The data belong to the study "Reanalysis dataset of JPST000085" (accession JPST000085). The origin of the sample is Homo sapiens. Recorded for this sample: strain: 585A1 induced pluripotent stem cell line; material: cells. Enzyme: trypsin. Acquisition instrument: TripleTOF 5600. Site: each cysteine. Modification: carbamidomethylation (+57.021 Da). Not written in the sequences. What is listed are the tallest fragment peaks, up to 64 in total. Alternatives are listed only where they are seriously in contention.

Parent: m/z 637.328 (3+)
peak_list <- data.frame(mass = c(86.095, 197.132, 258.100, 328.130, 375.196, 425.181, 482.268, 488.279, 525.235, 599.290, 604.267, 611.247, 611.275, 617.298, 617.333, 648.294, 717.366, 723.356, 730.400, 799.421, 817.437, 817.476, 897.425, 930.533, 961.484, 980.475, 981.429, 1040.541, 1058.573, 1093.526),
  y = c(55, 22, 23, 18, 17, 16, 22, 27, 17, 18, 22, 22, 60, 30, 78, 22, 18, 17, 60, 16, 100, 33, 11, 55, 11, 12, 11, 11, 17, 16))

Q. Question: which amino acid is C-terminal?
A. Arginine, R.

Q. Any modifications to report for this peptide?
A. Yes: cyclisation to pyroglutamate on the N-terminus.

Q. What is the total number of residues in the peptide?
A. The peptide has 16 residues.

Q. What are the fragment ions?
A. y7 = 817.437 | y5 = 617.333 | b5 = 611.275 | y6 = 730.400 | imm L/I = 86.095 | y8 = 930.533 | y4 = 488.279 | y3 = 375.196 | y9 = 1058.573 | y7-H2O = 799.421 | b9 = 1093.526 | b8 = 980.475

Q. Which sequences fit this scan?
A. (-17.03)-QLEQELQQLSLELEAR (0.99)

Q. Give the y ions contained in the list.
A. y3, y4, y5, y6, y7, y8 and y9.